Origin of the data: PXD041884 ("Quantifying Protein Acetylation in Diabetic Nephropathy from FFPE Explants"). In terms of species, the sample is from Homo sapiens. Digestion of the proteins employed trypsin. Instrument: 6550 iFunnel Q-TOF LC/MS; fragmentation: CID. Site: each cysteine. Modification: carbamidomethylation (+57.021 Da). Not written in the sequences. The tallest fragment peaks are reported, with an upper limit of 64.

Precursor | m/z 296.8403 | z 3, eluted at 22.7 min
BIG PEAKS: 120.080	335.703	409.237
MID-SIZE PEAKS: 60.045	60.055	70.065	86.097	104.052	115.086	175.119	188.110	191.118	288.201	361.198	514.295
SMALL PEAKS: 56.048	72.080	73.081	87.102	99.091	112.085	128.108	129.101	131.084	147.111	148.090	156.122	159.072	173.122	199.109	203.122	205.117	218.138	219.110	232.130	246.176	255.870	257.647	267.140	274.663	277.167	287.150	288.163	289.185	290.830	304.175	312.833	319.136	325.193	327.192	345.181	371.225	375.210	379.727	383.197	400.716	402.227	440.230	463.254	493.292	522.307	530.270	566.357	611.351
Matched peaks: 175.119 y1 | 288.201 y2 | 514.295 y4 | 335.703 y5++ | 409.237 y6++ | 219.110 b2 | 375.210 b3 | 188.110 b3++ | 327.192 y5-NH3++ | 191.118 a2 | 304.175 FR internal | 530.270 FRPE internal | 70.065 P immonium | 86.097 L/I immonium | 112.085 R-NH3 immonium | 120.080 F immonium
Peptide call: AFRPELR
Assignment confidence: 0.95
Chemical formula: C40H65N13O10; Precursor error: +1.5 ppm; Share of listed intensity explained: 67%; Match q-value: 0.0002; Source protein: 3 beta-hydroxysteroid dehydrogenase/Delta 5-->4-isomerase type 2 (HSD3B2, P26439); Location: 37-43; Protein's organism: Homo sapiens